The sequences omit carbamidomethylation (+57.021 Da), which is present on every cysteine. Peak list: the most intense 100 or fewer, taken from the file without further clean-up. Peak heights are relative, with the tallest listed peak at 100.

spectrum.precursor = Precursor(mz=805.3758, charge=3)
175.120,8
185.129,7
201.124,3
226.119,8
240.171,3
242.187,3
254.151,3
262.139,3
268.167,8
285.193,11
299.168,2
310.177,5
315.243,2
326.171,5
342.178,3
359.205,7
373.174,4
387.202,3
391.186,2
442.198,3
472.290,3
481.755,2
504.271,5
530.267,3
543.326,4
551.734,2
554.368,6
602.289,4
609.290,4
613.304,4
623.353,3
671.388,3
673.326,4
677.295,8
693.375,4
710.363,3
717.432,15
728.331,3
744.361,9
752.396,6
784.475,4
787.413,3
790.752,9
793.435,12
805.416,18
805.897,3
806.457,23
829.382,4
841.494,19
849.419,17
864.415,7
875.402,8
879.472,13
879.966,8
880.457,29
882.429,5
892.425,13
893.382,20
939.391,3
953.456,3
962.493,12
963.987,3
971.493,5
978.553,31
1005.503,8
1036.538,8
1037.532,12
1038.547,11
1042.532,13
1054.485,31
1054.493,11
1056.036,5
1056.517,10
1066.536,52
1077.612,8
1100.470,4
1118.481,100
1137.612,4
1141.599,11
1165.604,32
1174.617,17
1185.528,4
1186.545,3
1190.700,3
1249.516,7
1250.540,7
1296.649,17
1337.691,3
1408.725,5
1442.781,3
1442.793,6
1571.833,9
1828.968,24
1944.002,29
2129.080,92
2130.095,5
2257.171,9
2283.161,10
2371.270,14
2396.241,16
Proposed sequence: LASLTHEQWVMPQTDM[Oxidation]GYYK, probability 99%
Monoisotopic mass: 2413.1083 Da
Precursor error: -1.1 ppm
Bond coverage: 11 of 19
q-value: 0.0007
Residues whose order the peaks leave open: L1-A2, S3-H6, P12-Q13, T14-D15, G17-Y18, Y19-K20
Peaks accounted for: b2 at 185.129, b3-H2O at 254.151, y2 at 310.177, internal PQTD at 442.198, y4 at 530.267, y5-CH4SO at 613.304, b6 at 623.353, y5 at 677.295, y6-CH4SO at 728.331, b7 at 752.396, b8 at 880.457, y7 at 893.382, a9 at 1038.547, y9-CH4SO at 1054.485, b9 at 1066.536, y9-H2O at 1100.470, y9 at 1118.481, a10 at 1137.612, b10 at 1165.604, y10-CH4SO at 1185.528, y10 at 1249.516, b11 at 1296.649

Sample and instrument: The material is from Enterobacter cloacae. Experimental condition: strain: ATCC 23355; material: cell lysate; extract: streptavidin enrichment of click-labelled proteins. The enzyme used for digestion was trypsin. Measurements were performed with Q Exactive Plus as the instrument. Peaks come from MaxQuant's processed lists, in which most multiply charged fragments are given as 1+.